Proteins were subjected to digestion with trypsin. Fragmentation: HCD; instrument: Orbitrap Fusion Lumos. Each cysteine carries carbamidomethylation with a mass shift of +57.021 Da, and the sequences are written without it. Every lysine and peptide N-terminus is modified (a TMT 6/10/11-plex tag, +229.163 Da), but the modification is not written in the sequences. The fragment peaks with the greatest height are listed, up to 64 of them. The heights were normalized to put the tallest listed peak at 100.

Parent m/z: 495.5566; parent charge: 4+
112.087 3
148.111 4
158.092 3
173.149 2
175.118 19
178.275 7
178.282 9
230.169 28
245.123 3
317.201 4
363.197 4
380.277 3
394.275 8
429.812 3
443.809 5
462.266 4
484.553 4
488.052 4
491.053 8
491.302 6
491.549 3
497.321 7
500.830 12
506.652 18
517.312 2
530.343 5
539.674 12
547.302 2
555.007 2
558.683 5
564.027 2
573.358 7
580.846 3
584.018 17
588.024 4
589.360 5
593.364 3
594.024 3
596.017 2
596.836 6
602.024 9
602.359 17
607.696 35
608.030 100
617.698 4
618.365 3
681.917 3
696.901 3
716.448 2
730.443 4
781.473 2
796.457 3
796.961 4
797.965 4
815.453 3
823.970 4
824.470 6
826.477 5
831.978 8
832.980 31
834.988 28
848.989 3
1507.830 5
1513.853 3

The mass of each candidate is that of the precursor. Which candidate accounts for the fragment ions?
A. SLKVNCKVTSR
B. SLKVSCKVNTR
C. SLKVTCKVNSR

The answer is A, SLKVNCKVTSR. Count the b and y ions that match: 15 for A, 9 for B and 10 for C.

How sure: very strong
Matched peaks: Imm-R-NH3 112.087; y1-NH3 158.092; y1 175.118; intact tag 230.169; y2-NH3 245.123; b1 317.201; y3 363.197; b3++ 394.275; b4++ 443.809; y4 462.266; parent-H2O++++ 491.053; parent-NH3++++ 491.302; parent-NH3++++ iso1 491.549; b5++ 500.830; b7+++ 506.652; y9+++ 517.312; b8+++ 539.674; y7++ 547.302; y10+++ 555.007; b9+++ 573.358; b6++ 580.846; y8++ 596.836